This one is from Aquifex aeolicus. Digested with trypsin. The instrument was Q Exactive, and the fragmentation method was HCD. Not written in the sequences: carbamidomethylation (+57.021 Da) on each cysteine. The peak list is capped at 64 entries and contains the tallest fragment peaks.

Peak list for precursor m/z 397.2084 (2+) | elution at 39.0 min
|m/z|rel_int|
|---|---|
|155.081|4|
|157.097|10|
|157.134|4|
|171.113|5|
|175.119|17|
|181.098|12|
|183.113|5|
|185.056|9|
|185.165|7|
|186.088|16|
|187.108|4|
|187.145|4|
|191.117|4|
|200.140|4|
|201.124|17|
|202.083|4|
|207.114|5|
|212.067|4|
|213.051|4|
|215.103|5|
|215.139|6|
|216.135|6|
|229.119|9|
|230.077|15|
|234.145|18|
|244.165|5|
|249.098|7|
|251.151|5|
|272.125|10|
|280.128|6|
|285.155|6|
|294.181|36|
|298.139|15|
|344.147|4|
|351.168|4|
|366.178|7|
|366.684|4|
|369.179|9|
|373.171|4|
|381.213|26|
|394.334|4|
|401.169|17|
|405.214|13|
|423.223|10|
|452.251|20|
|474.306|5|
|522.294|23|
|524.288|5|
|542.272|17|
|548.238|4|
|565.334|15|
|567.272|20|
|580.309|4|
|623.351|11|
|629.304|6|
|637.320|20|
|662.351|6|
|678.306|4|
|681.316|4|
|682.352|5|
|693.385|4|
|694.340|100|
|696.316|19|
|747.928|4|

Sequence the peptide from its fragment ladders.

The precursor ion at m/z 397.2084 carries charge 2+, so its neutral mass is 792.402 Da.

The y series goes from the C-terminus, and its starting value is water plus a proton (19.018):
y2 294.181: +275.163 = possibly F + K
y3 423.223: +129.042 = E
y4 522.294: +99.071 = V
y5 637.320: +115.026 = D
y6 694.340: +57.020 = G
From: last y ion; to: whole peptide (MH+); difference: 99.07 = V

b ladder (N-terminus first), start = proton (1.007):
b(n) 157.097: +156.090 = possibly R, or G + V
b(n) 272.125: +115.028 = D

These singly charged ions give only part of the sequence: VGDVE<275.163>.

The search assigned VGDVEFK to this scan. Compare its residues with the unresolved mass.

275.163: FK, 275.163 by calculation
Whole peptide: calculated 792.402 Da, measured 792.402.

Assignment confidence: very high, 99%
Annotated peaks: 157.097 is b_2; 272.125 is b_3; 294.181 is y_2; 344.147 is int(DVE); 401.169 is int(GDVE); 405.214 is y_3-H2O; 423.223 is y_3; 522.294 is y_4; 637.320 is y_5; 694.340 is y_6